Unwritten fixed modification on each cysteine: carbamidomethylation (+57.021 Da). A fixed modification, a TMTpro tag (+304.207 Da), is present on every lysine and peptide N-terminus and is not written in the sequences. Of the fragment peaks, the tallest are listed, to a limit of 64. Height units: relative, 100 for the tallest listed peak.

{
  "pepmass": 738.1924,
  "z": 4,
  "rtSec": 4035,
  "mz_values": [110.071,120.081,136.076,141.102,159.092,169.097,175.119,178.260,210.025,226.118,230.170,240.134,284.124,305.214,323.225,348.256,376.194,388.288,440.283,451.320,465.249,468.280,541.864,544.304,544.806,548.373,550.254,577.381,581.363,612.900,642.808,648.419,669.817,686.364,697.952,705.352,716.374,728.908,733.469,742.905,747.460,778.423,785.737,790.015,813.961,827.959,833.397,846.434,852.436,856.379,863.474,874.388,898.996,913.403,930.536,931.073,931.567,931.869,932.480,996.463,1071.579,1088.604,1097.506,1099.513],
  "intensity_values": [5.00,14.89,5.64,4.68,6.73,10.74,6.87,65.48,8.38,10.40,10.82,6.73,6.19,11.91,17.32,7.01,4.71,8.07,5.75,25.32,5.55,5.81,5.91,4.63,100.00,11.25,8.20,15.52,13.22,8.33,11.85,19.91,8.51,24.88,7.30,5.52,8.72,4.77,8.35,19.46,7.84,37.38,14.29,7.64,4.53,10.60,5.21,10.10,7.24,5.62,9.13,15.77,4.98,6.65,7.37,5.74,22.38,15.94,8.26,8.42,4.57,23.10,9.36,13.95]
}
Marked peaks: 451.320: y1 +K, 541.864: y4²⁺ +AQK, 577.381: y5²⁺ +A, 612.900: y6²⁺ +A, 648.419: y7²⁺ +A, 697.952: y8²⁺ +V, 733.469: y9²⁺ +A, 790.015: y10²⁺ +L, 931.567: y13²⁺ +PGE, 1088.604: b7, 544.806: b7²⁺, 686.364: b10²⁺ +PGE, 742.905: b11²⁺ +L, 778.423: b12²⁺ +A, 827.959: b13²⁺ +V, 863.474: b14²⁺ +A, 898.996: b15²⁺ +A, 1071.579: b7-NH3, 284.124: internal-PGE, 305.214: whole tag
Proposed peptide: LRDGNLDPGELAVAAAAQKK
Assignment confidence: strong
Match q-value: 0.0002 | Measured neutral mass: 2948.740 Da

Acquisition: This sample is of Mus musculus origin. Sample conditions: material: heart. Cleavage enzyme: trypsin. Mass spectrometer: Orbitrap Fusion Lumos. Fragmentation method: HCD.